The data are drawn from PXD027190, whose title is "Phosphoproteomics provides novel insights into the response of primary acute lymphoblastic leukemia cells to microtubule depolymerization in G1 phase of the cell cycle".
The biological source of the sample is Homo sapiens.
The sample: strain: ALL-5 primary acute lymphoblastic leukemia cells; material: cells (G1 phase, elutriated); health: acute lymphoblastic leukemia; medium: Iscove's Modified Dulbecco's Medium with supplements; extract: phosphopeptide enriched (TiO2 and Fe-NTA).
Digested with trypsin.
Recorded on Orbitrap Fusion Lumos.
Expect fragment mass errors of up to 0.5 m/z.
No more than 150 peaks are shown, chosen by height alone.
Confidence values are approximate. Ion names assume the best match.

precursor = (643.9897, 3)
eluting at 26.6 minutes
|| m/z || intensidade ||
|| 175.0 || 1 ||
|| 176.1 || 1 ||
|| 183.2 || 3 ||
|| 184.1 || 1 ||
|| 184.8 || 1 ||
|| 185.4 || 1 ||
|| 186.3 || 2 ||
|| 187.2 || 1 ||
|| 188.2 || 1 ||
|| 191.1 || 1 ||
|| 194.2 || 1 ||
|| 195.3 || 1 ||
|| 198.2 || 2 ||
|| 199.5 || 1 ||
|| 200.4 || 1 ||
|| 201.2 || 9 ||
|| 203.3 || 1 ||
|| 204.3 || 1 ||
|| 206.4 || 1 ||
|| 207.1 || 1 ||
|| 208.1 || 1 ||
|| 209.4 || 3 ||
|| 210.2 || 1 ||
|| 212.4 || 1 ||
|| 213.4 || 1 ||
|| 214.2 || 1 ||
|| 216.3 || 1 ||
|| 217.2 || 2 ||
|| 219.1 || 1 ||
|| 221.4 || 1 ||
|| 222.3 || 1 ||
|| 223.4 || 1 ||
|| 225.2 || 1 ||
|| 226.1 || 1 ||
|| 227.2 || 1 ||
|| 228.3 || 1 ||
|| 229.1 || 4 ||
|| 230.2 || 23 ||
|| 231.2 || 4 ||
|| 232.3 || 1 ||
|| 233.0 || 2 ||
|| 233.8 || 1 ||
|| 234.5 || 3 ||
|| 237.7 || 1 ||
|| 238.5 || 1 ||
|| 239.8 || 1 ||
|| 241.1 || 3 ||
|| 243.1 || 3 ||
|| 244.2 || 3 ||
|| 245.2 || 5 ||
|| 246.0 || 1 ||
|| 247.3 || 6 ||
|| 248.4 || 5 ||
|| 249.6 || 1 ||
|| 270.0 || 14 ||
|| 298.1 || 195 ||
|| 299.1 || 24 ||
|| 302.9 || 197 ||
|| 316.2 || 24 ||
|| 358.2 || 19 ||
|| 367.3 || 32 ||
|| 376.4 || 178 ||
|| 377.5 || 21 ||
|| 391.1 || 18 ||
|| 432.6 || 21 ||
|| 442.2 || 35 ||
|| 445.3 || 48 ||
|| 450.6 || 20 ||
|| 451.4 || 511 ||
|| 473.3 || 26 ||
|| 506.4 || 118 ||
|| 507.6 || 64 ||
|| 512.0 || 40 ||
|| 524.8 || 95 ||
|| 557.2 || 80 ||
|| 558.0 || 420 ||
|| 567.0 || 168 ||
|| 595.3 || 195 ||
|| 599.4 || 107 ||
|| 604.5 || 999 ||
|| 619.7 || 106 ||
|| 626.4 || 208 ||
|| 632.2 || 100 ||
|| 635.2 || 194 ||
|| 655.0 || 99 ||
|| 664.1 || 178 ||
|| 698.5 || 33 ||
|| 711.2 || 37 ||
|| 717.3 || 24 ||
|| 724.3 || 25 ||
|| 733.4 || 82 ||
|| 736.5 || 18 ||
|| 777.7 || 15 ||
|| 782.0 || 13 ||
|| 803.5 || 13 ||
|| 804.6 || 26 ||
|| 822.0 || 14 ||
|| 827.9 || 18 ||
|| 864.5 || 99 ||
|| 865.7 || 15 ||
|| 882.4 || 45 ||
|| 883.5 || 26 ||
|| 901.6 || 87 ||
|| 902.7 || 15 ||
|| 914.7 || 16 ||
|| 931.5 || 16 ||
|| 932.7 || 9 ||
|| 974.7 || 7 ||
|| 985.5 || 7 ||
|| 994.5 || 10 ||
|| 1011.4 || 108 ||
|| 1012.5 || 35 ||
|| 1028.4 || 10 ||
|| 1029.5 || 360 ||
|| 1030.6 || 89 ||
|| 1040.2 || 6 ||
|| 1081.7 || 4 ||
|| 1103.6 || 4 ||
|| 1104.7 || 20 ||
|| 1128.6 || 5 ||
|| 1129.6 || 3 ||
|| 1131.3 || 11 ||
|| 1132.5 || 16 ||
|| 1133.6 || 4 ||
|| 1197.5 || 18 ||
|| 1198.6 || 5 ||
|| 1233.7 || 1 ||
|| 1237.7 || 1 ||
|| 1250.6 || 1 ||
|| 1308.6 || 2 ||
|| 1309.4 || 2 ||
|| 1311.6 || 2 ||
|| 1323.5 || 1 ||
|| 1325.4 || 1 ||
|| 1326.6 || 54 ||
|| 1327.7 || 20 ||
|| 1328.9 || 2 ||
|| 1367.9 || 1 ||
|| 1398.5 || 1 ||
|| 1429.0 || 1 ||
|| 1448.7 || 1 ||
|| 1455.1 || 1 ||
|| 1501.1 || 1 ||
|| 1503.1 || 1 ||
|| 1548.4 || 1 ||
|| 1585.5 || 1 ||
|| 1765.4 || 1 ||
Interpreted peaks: y3^2 = 302.9, a1 = 316.2, y4^2 = 367.3, y1 = 376.4, y1 iso1 = 377.5, b6-H2O^2 = 432.6, y6^2 = 451.4, b7-H2O^2 = 506.4, y7^2 = 524.8, y9-H2O^2 or y9-NH3^2 = 595.3, b9^2 = 599.4, y3 = 604.5, b4-H3PO4 = 626.4, b10-H2O^2 = 655.0, b10^2 = 664.1, b4 = 724.3, y4 = 733.4, y5 = 804.6, b6-H2O = 864.5, b6 = 882.4, b6 iso1 = 883.5, y6 = 901.6, y6 iso1 = 902.7, b7-H2O = 1011.4, b7 = 1029.5, b7 iso1 = 1030.6, b10 = 1326.6, b10 iso1 = 1327.7
Likeliest peptide: [+229.1629]-NS[+79.9663]VNGTFPAEPMK[+229.1629]
Probability: 99%
Mods: a TMT 6/10/11-plex tag on the N-terminus, phosphorylation on S2 and a TMT 6/10/11-plex tag on K13; Formula: C76[13C]8H135N18[15N]2O27PS; Monoisotopic mass: 1928.9473 Da; Explained intensity: 66%; Backbone bonds with an ion: 7 of 12; Source protein: B-lymphocyte antigen CD20 (MS4A1, P11836); Residues: 6-18; Neutral mass: 1928.947 Da; Order not shown by the fragments: N1-N4, G5-T6, P11-M12